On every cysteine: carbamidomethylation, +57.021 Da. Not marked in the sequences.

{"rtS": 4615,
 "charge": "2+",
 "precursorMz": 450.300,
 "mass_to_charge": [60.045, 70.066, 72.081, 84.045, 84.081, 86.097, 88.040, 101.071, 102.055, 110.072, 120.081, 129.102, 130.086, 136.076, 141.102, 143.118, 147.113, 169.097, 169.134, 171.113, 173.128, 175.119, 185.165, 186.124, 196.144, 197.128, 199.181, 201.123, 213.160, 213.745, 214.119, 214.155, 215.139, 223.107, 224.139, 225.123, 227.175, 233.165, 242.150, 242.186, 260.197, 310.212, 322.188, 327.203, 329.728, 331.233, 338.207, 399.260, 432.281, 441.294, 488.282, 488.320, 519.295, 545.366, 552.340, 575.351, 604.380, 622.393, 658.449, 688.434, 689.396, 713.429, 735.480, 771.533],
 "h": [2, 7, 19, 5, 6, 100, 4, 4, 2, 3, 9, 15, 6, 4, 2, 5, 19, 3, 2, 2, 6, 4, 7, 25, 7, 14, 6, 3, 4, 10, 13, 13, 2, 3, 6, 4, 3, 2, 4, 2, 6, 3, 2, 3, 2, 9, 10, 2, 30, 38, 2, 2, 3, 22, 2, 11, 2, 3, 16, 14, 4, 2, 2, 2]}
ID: QLLLTALK
Match probability: 99%
Alternative assignments: nothing close
Modifications: none
Calculated monoisotopic mass: 898.5852 Da
Matched intensity: 64%
Backbone bonds with an ion: 7 of 7
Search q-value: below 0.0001
Protein's organism: Cryptococcus neoformans
Precursor neutral mass: 898.585 Da
Matched peaks: 147.113: y1, 260.197: y2, 331.233: y3, 432.281: y4, 545.366: y5, 658.449: y6, 329.728: y6^2+, 771.533: y7, 242.150: b2, 129.102: y1-H2O, 130.086: y1-NH3, 242.186: y2-H2O, 224.139: b2-H2O, 225.123: b2-NH3, 338.207: b3-NH3, 552.340: b5-NH3, 622.393: b6-H2O, 735.480: b7-H2O, 101.071: a1, 214.155: a2, 441.294: prec-H2O^2+, 197.128: internal LT-H2O, 199.181: internal LL-CO, 215.139: internal LT, 227.175: internal LL, 399.260: internal LLTA, 84.045: Q-NH3 immonium, 84.081: K-NH3 immonium, 86.097: L/I immonium
Another precursor seems to contribute: NVISLLSR, charge 2, m/z 451.28; its peaks: 175.119: y1, 214.119: b2, 327.203: b3, 488.320: y4, 575.351: y5, 688.434: y6

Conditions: Source species: Cryptococcus neoformans VNI. Proteolysis was carried out with trypsin. Source instrument: Q Exactive HF.